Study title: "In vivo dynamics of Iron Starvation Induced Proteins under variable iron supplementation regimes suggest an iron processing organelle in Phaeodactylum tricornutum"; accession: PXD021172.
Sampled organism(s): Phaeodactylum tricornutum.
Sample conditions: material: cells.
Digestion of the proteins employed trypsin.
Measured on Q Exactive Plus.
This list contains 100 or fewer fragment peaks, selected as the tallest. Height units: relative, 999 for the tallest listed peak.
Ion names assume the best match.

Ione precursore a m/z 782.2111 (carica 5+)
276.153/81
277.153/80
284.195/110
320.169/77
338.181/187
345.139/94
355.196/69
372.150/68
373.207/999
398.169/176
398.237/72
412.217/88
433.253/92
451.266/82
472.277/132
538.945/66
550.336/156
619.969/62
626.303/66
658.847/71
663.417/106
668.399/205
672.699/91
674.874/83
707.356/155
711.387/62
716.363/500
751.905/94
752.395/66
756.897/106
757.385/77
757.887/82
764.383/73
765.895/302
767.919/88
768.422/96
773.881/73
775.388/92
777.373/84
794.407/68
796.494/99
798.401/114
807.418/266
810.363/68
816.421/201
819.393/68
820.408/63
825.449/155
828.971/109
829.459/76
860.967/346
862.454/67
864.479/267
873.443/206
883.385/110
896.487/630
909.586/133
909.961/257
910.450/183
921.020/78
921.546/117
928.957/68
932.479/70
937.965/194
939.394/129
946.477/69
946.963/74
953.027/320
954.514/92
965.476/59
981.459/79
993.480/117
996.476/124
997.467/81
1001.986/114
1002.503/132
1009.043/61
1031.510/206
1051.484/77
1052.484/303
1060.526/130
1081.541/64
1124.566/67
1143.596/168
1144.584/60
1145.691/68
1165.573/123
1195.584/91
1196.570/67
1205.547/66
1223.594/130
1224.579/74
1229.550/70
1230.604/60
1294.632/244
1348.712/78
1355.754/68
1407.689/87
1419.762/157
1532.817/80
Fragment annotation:
y2	276.153
y3	373.207
y4	472.277
y6	668.399
y7	796.494
y8	909.586
y10	1145.691
y12++	711.387
y14++	825.449
y15++	860.967
y16++	896.487
y17++	953.027
b3	338.181
b4	451.266
b5	550.336
b6	663.417
b12++	658.847
b13++	716.363
b14++	765.895
b15++	816.421
b16++	873.443
b17++	937.965
b18++	1001.986
y3-H2O	355.196
y15-CH4SO++	828.971
b3-H2O	320.169
b4-H2O	433.253
b13-H2O++	707.356
b14-H2O++	756.897
b14-NH3++	757.385
b15-H2O++	807.418
b17-H2O++	928.957
b18-NH3++	993.480
TNE internal	345.139
NEQ internal	372.150
b14-NH3++ 13C	757.887
Proposed peptide: VHTIVISTQHAEDVTNEQIAADLM(+15.99)EHVIKPVVPEK
Confidence: near certain, 99%
Mods: oxidation on M24; Theoretical neutral mass: 3906.0197 Da; Precursor mass error: -0.1 ppm; Matched intensity: 51%; Cleavages seen: 22 of 34; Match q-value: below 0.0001; From protein: S-adenosylmethionine synthase (PHATRDRAFT_bd913, B7S466); Protein positions: 187-221; Taxon: Phaeodactylum tricornutum; Neutral mass: 3906.019 Da; Order not shown by the fragments: V1-T3, S7-E12, D22-L23, M24-E25, H26-V27, P30-V31, E34-K35